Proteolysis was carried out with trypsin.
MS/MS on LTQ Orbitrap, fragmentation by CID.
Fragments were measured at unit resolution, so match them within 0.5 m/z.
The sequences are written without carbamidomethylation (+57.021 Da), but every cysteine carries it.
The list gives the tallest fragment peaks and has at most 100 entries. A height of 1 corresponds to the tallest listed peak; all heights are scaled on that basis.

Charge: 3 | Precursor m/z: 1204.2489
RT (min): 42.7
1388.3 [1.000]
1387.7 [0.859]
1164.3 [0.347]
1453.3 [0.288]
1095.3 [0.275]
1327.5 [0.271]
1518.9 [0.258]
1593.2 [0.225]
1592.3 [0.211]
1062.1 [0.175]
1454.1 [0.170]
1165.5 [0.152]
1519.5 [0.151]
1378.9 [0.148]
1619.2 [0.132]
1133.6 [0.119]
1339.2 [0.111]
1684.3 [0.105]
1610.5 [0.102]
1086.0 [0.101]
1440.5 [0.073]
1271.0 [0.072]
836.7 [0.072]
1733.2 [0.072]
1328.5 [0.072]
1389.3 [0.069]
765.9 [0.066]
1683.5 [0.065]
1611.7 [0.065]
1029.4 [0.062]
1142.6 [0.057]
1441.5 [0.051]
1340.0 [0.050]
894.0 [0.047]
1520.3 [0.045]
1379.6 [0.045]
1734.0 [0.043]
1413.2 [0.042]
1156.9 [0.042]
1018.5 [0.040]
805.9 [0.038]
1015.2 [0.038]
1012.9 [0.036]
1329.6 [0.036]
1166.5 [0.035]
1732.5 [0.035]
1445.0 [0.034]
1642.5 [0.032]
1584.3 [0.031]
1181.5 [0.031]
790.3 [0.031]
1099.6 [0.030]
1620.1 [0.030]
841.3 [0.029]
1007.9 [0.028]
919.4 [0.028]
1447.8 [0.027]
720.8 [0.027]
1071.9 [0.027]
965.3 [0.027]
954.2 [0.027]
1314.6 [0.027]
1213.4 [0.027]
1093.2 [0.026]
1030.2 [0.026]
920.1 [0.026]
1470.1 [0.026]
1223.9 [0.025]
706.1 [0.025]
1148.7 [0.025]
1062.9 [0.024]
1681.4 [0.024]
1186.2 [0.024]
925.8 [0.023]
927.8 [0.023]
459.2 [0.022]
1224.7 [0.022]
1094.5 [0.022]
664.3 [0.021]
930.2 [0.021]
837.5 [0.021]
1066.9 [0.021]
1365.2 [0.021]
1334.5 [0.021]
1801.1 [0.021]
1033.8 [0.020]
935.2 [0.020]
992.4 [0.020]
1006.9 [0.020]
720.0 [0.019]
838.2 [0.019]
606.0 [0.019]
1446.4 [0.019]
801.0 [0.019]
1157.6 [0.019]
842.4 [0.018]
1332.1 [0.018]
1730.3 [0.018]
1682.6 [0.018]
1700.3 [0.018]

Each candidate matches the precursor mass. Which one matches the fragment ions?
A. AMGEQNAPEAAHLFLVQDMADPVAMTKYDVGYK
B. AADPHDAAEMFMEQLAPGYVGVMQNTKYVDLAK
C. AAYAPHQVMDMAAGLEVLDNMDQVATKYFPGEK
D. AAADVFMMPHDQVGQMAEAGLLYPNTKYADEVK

Final answer: D, AAADVFMMPHDQVGQMAEAGLLYPNTKYADEVK. Matched b and y fragment ions: 4 for A, 5 for B, 4 for C and 34 for D.

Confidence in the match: 99%
Matched peaks: [(965.3, "b18++"), (1029.4, "b20++"), (1062.1, "y19-H2O++ or y28+++"), (1086.0, "b21++"), (1133.6, "b22-H2O++"), (1164.3, "y10"), (1165.5, "y10 isotope"), (1186.2, "b11"), (1223.9, "b23++"), (1327.5, "y11"), (1328.5, "y11 isotope"), (1339.2, "y24++"), (1378.9, "y25-NH3++ or y25-H2O++"), (1387.7, "y25++"), (1440.5, "y12"), (1441.5, "y12 isotope"), (1453.3, "y26++"), (1518.9, "y27++"), (1592.3, "y28++"), (1610.5, "y14"), (1611.7, "y14 isotope"), (1619.2, "b30++")]